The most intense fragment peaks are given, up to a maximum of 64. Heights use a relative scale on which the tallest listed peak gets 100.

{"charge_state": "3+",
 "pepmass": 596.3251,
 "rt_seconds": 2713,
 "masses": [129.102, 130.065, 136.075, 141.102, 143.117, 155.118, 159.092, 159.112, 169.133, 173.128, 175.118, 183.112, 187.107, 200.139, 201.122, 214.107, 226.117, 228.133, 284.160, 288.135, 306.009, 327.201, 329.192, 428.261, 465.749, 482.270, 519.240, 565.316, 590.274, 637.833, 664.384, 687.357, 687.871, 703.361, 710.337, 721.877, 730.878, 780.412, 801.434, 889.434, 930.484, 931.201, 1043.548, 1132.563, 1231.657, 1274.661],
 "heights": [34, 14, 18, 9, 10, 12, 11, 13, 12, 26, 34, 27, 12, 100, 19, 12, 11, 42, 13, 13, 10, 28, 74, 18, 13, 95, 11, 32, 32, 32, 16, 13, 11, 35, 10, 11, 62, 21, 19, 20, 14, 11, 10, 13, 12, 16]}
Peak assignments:
| m/z | ion |
|---|---|
| 159.112 | VS-CO internal |
| 173.128 | SL-CO internal |
| 175.118 | y1 |
| 183.112 | SL-H2O internal |
| 187.107 | VS internal |
| 200.139 | a2 |
| 201.122 | SL internal |
| 228.133 | b2 |
| 327.201 | b3 |
| 329.192 | y3 |
| 428.261 | y4 |
| 465.749 | y8^2+ |
| 565.316 | y5 |
| 637.833 | y12^2+ |
| 664.384 | y6 |
| 687.357 | y13^2+ |
| 721.877 | y14-H2O^2+ |
| 730.878 | y14^2+ |
| 780.412 | y15^2+ |
| 801.434 | y7 |
| 930.484 | y8 |
| 1274.661 | y12 |
Assignment: NLVSVGSSLEHVHVPGR, very high
PTMs: none; Formula: C77H127N25O24; Calculated monoisotopic mass: 1785.9486 Da; Error: +2.7 ppm; Cleavages seen: 11 of 16; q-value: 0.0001; Protein's organism: Aspergillus brasiliensis; Precursor neutral mass: 1785.953 Da

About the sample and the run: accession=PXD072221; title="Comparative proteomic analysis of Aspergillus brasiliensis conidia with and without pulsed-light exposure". organism=Aspergillus brasiliensis CBS 101740. Recorded for this sample: strain: CBS 101740; material: conidia; treatment: pulsed light; dose: 1.24 J/cm2. The peptides result from digestion with trypsin. Acquired on Q Exactive HF.